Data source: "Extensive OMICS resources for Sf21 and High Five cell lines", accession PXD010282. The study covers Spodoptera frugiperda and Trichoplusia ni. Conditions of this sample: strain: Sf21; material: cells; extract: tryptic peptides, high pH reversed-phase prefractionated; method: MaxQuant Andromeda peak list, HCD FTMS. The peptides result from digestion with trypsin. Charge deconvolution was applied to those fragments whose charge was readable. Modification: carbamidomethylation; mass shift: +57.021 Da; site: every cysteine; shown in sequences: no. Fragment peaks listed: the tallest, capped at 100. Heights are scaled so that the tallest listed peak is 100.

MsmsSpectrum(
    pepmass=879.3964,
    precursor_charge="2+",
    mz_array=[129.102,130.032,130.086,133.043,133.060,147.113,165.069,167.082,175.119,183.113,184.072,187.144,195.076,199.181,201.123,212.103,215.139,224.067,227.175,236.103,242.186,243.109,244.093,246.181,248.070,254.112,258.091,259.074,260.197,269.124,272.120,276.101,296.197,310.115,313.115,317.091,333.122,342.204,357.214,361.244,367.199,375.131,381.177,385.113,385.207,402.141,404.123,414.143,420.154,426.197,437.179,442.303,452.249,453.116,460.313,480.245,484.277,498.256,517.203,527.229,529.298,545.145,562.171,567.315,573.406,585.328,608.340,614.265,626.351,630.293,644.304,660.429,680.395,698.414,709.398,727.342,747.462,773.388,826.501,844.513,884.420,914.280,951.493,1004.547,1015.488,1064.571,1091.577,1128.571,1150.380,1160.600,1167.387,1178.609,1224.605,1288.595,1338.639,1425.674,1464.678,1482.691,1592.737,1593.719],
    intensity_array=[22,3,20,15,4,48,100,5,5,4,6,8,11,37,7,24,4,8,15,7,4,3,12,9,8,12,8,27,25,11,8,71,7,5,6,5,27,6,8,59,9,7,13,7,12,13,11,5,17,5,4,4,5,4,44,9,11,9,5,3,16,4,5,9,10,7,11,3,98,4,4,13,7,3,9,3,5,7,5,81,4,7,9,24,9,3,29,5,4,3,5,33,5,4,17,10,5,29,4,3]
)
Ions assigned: 147.11 y1 | 260.20 y2 | 361.24 y3 | 460.31 y4 | 660.43 y6 | 747.46 y7 | 844.51 y8 | 1004.55 y9 | 1091.58 y10 | 1178.61 y11 | 1338.64 y12 | 1425.67 y13 | 1482.69 y14 | 276.10 b2 | 333.12 b3 | 420.15 b4 | 914.28 b8 | 129.10 y1-H2O | 130.09 y1-NH3 | 242.19 y2-H2O | 442.30 y4-H2O | 826.50 y8-H2O | 1160.60 y11-H2O | 1464.68 y14-H2O | 1592.74 y15-H2O | 1593.72 y15-NH3 | 212.10 b2-CH4SO | 258.09 b2-H2O | 259.07 b2-NH3 | 269.12 b3-CH4SO | 402.14 b4-H2O | 562.17 b5-H2O | 1167.39 b11-H2O | 183.11 internal-SI-H2O | 187.14 internal-TL-CO | 201.12 internal-SI | 215.14 internal-TL | 248.07 internal-SC | 385.21 internal-PSSI | 484.28 internal-PSSIV | 585.33 internal-PSSIVT | 133.04 immonium C(cam)
Proposed peptides:
* M(+15.99)QGSCSSCPSSIVTLK [99%]
Chemical formula: C69H120N20O27S3; Calculated mass: 1756.7794 Da; Error: -0.7 ppm; Matched intensity: 56%; Neutral mass: 1756.778 Da; Stretches of unproven order: M1-Q2, S11-I12